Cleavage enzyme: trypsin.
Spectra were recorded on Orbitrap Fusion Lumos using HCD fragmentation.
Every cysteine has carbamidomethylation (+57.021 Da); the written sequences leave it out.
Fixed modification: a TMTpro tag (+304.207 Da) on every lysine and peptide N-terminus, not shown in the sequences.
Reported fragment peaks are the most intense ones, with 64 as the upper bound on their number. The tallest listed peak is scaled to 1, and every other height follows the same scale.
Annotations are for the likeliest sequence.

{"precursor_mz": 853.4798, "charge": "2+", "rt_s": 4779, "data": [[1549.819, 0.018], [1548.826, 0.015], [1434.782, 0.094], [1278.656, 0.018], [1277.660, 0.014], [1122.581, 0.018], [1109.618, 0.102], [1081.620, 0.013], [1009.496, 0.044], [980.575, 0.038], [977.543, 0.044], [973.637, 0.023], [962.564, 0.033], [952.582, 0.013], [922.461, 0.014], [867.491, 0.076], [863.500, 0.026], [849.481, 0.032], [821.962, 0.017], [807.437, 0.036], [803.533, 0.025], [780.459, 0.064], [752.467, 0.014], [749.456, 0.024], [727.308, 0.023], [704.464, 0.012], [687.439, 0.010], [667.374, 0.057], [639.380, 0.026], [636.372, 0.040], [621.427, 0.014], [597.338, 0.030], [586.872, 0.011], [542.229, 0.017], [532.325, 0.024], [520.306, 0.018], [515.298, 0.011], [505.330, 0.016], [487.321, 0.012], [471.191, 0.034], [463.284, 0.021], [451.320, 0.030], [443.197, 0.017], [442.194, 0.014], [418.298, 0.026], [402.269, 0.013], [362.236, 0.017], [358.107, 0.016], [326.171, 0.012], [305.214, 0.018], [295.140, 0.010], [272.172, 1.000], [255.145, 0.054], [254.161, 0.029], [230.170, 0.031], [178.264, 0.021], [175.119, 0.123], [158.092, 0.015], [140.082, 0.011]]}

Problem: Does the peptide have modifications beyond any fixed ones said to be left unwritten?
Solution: No, none to report.

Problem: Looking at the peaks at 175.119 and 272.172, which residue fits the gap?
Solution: Subtraction gives 97.053, which matches the residue mass of proline (P) (97.053).

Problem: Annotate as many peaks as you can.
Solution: y1 +R = 175.119, y2 +P = 272.172, y5 +PLD = 597.338, b1 +G = 362.236, b2 +T = 463.284, b3 +G = 520.306, b4 +F = 667.374, b5 +L = 780.459, b6 +S = 867.491, b7 +I = 980.575, b8 +E = 1109.618, b11 +PLD = 1434.782, y1-NH3 = 158.092, y2-H2O = 254.161, y2-NH3 = 255.145, b6-H2O = 849.481, b7-H2O = 962.564, a4 = 639.380, a5 = 752.467, a7 = 952.582, a8 = 1081.620, internal PLD = 326.171, tag ion = 305.214

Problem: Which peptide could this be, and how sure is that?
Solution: {"GTGFLSIEPLDPR": "99%"}

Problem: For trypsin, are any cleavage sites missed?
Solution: Count: 0.